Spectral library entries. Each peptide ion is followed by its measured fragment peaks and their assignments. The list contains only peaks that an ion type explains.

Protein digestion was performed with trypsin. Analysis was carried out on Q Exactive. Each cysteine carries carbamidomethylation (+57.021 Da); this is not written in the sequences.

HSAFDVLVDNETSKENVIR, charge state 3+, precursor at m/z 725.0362
#1 110.072 [999] [imm(H)]
#2 120.081 [141] [imm(F)]
#3 175.119 [206] [y1]
#4 225.099 [334] [b2]
#5 296.136 [71] [b3]
#6 334.141 [101] [internal AFD]
#7 421.172 [60] [internal SAFD]
#8 432.169 [91] [internal NETS]
#9 501.311 [134] [y4]
#10 558.229 [256] [b5]
#11 630.353 [172] [y5]
#12 657.297 [388] [b6]
#13 758.446 [62] [y6]
#14 770.387 [77] [b7]
#15 845.480 [240] [y7]
#16 946.526 [261] [y8]
#17 1304.629 [142] [y11]
Match confidence: 0.99

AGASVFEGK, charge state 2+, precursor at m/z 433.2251
#1 72.081 [625] [imm(V)]
#2 84.045 [140] [imm(E-H2O)]
#3 84.082 [331] [imm(K-NH3)]
#4 101.072 [583] [a2]
#5 102.055 [117] [imm(E)]
#6 120.081 [270] [imm(F)]
#7 129.066 [931] [b2]
#8 129.102 [475] [y1-H2O]
#9 131.082 [74] [internal AS-CO]
#10 147.113 [361] [y1]
#11 159.076 [90] [internal AS]
#12 186.124 [109] [y2-H2O]
#13 187.108 [233] [y2-NH3]
#14 198.088 [57] [internal GAS-H2O]
#15 200.103 [201] [b3]
#16 204.135 [771] [y2]
#17 216.098 [68] [internal GAS]
#18 240.135 [103] [internal ASV-H2O]
#19 247.145 [65] [internal VF]
#20 249.124 [67] [internal FE-CO]
#21 258.146 [74] [internal ASV]
#22 269.124 [84] [b4-H2O]
#23 277.119 [159] [internal FE]
#24 315.167 [392] [y3-H2O]
#25 333.177 [400] [y3]
#26 334.140 [83] [internal FEG]
#27 480.246 [999] [y4]
#28 579.314 [362] [y5]
#29 666.347 [689] [y6]
#30 737.380 [157] [y7]
#31 794.404 [222] [y8]
Match confidence: 0.99